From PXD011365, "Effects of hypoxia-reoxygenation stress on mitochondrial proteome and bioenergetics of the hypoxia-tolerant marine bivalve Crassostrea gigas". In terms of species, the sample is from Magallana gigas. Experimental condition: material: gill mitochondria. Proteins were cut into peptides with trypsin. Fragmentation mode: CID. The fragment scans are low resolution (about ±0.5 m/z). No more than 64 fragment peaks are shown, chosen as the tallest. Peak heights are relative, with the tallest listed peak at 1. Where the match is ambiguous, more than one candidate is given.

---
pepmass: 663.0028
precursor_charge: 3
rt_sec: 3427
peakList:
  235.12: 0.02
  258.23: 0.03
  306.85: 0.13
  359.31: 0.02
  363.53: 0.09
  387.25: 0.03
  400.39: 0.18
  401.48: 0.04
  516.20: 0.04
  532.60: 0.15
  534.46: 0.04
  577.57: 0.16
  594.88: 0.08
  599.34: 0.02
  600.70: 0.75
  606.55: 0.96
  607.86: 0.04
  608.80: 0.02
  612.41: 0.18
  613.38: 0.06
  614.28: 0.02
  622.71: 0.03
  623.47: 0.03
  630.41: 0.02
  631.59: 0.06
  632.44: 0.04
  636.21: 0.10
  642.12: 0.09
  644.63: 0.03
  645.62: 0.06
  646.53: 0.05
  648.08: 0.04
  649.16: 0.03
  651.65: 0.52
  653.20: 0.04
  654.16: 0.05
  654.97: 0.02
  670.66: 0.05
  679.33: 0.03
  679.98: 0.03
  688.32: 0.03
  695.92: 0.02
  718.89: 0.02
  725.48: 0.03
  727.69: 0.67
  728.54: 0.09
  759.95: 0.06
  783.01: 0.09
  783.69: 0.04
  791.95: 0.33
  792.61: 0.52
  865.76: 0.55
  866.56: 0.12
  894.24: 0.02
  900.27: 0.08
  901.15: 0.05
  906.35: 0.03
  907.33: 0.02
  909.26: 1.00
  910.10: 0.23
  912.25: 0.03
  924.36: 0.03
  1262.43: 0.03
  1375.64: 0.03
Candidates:
  GLSFENEM[Oxidation]PQLIPDPRK	firm, 99%
Mods: oxidation on M8 | Chemical formula: C87H139N23O28S | Calculated monoisotopic mass: 1985.9881 Da | Precursor mass error: -0.7 ppm | Source protein: Fibropellin-1 (A0A8W8JHD7) | Organism: Magallana gigas | Precursor neutral mass: 1985.987 Da
Marked peaks: 400.39 (y3), 612.41 (y5), 306.85 (y5²⁺), 725.48 (y6), 363.53 (y6²⁺), 532.60 (y9²⁺), 727.69 (y12²⁺), 791.95 (y13²⁺), 865.76 (y14²⁺), 577.57 (y14³⁺), 909.26 (y15²⁺), 924.36 (b8), 1262.43 (b11), 1375.64 (b12), 688.32 (b12²⁺), 783.01 (y13-H2O²⁺), 387.25 (b4-H2O), 516.20 (b5-H2O), 906.35 (b8-H2O), 401.48 (y3+i), 613.38 (y5+i)